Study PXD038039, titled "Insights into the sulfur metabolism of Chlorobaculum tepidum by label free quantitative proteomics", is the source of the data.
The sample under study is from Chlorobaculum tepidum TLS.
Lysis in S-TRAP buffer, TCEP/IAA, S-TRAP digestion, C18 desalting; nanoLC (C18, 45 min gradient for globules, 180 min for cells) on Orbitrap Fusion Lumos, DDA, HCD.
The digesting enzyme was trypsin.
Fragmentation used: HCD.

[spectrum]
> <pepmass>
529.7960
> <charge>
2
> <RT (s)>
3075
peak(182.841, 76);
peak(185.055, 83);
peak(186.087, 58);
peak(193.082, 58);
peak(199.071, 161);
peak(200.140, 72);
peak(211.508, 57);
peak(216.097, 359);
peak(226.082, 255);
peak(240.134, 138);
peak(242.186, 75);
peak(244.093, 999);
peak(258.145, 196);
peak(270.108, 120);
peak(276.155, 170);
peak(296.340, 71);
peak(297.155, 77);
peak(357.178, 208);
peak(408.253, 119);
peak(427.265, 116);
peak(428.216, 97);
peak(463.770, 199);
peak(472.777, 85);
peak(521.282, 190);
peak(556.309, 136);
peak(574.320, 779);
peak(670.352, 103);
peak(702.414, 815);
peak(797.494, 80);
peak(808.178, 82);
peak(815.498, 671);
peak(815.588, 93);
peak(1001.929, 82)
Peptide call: NEIKGQIEK
Estimated probability: 0.99
Modifications: none
Monoisotopic mass: 1057.5768 Da
Precursor error: +0.6 ppm
Cleavages seen: 6 of 8
Protein: Chaperonin GroEL (groEL, Q8KF02)
Position in protein: 347-355
Observed mass: 1057.577 Da
Termini: one end was not made by the enzyme
Residues whose order the peaks leave open: G5-Q6, E8-K9
Fragment matches: 186.087 -> GQ internal, 216.097 -> a2, 226.082 -> b2-H2O, 242.186 -> IK internal, 244.093 -> b2, 258.145 -> y2-H2O, 276.155 -> y2, 357.178 -> b3, 408.253 -> y7^2+, 427.265 -> IKGQ internal, 428.216 -> GQIE internal, 463.770 -> y8-H2O^2+, 472.777 -> y8^2+, 521.282 -> parent-NH3^2+, 556.309 -> y5-H2O, 574.320 -> y5, 670.352 -> b6, 702.414 -> y6, 797.494 -> y7-H2O, 815.498 -> y7